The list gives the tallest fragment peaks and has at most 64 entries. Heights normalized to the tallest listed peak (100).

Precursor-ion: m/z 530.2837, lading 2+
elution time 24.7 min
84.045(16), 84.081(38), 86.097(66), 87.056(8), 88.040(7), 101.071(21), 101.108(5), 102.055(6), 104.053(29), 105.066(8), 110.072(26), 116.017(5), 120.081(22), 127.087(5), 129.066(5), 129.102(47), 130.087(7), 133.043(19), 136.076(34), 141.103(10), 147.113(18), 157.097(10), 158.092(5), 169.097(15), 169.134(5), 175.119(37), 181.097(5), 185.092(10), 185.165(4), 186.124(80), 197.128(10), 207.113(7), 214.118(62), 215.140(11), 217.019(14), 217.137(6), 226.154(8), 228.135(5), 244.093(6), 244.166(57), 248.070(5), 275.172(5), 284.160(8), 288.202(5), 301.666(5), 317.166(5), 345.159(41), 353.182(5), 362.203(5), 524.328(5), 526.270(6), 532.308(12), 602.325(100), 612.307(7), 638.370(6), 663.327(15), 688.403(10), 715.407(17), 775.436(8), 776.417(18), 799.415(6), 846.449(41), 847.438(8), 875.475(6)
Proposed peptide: NVMIPATTGR, probability 0.90
Precursor mass error: -1.3 ppm
Share of listed intensity explained: 47%
Precursor neutral mass: 1058.553 Da
Stretches of unproven order: N1-V2, P5-G9
Annotation: L/I immonium = 86.097; a1 = 87.056; M immonium = 104.053; internal-PA-CO = 141.103; y1-NH3 = 158.092; internal-PA = 169.097; y1 = 175.119; a2 = 186.124; b2 = 214.118; y6^2 = 301.666; a3 = 317.166; b3 = 345.159; y6 = 602.325; y7 = 715.407; y8 = 846.449

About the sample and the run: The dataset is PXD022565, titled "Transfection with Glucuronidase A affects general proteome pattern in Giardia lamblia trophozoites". Sample organism: Giardia duodenalis assemblage B. Conditions of this sample: strain: WBC6; material: trophozoites; genotype: wild type (untransfected); medium: modified TYI-S-33. Protease: trypsin. Spectra were acquired by HCD fragmentation; the instrument was Q Exactive HF.